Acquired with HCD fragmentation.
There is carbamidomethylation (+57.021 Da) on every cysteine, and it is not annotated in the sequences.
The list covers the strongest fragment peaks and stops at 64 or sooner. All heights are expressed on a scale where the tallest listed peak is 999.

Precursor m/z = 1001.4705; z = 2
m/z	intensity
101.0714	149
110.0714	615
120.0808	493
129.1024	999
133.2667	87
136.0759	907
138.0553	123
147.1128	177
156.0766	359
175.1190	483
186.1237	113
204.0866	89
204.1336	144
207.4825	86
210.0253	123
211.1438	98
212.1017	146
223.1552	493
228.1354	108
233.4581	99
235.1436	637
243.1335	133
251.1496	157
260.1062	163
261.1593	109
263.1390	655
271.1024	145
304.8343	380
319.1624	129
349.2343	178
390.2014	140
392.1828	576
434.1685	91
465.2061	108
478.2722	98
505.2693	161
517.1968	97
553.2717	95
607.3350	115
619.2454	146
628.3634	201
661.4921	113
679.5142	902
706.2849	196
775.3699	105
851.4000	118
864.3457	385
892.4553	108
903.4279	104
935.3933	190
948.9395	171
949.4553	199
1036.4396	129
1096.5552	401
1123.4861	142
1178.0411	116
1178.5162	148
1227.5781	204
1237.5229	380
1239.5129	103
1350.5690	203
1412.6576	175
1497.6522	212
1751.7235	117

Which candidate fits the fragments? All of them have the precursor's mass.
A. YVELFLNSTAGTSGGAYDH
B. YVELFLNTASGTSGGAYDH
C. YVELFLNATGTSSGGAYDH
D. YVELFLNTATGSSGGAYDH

A, sequence YVELFLNSTAGTSGGAYDH.

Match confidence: 90%
Explained peaks: {"110.0714": "imm. H", "120.0808": "imm. F", "136.0759": "imm. Y", "156.0766": "y1", "228.1354": "LN internal", "235.1436": "a2", "243.1335": "EL internal", "261.1593": "LF internal", "263.1390": "b2", "271.1024": "y2", "390.2014": "ELF internal", "392.1828": "b3", "434.1685": "y3", "505.2693": "b4", "619.2454": "y6", "706.2849": "y7", "864.3457": "y9", "935.3933": "y10", "949.4553": "b8-NH3", "1036.4396": "y11", "1123.4861": "y12", "1237.5229": "y13", "1350.5690": "y14", "1497.6522": "y15"}